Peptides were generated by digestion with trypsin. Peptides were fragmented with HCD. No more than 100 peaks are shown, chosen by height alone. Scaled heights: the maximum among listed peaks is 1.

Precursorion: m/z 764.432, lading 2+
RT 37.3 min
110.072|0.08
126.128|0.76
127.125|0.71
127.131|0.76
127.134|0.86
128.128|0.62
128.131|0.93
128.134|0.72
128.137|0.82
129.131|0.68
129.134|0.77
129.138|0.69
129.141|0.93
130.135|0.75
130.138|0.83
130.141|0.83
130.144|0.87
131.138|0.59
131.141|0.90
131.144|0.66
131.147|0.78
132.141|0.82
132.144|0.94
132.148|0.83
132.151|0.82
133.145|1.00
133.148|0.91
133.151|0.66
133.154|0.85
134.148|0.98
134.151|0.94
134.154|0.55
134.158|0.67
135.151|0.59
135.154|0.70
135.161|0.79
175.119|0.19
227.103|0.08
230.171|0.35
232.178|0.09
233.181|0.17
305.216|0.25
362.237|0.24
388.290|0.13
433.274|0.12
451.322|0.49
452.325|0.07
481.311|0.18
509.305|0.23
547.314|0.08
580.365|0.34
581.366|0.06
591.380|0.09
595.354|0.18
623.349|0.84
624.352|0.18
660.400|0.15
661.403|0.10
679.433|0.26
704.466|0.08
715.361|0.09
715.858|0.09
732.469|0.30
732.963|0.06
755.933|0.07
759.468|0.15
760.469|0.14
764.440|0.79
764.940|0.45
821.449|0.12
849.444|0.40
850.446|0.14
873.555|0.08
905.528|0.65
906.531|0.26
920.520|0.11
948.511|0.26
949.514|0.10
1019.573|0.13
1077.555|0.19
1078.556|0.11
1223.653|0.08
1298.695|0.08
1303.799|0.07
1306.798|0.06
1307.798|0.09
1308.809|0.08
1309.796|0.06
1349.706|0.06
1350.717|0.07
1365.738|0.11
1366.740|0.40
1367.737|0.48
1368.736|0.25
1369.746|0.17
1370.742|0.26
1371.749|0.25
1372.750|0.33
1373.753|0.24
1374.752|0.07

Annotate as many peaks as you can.
451.322 y1, 580.365 y2, 679.433 y3, 905.528 y5, 1019.573 y6, 362.237 b1, 509.305 b2, 623.349 b3, 849.444 b5, 948.511 b6, 1077.555 b7, 481.311 a2, 595.354 a3, 821.449 a5, 920.520 a6, 755.933 precursor-NH3^2, 764.440 precursor^2, 227.103 internal PE, 305.216 intact tag, 126.128 tag reporter, 127.125 tag reporter, 127.131 tag reporter, 127.134 tag reporter, 128.128 tag reporter, 128.131 tag reporter, 128.134 tag reporter, 128.137 tag reporter, 129.131 tag reporter, 129.134 tag reporter, 129.138 tag reporter, 129.141 tag reporter, 130.135 tag reporter, 130.138 tag reporter, 130.141 tag reporter, 130.144 tag reporter, 131.138 tag reporter, 131.141 tag reporter, 131.144 tag reporter, 131.147 tag reporter, 132.141 tag reporter, 132.144 tag reporter, 132.148 tag reporter, 132.151 tag reporter, 133.145 tag reporter, 133.148 tag reporter, 133.151 tag reporter, 133.154 tag reporter, 134.148 tag reporter, 134.151 tag reporter, 134.154 tag reporter, 134.158 tag reporter, 135.151 tag reporter, 135.154 tag reporter, 135.161 tag reporter, 452.325 y1 iso1, 581.366 y2 iso1, 624.352 b3 iso1, 764.940 precursor^2 iso1, 850.446 b5 iso1, 906.531 y5 iso1, 949.514 b6 iso1, 1078.556 b7 iso1

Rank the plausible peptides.
  [TMTpro]-GFNPEVEK[TMTpro]: probable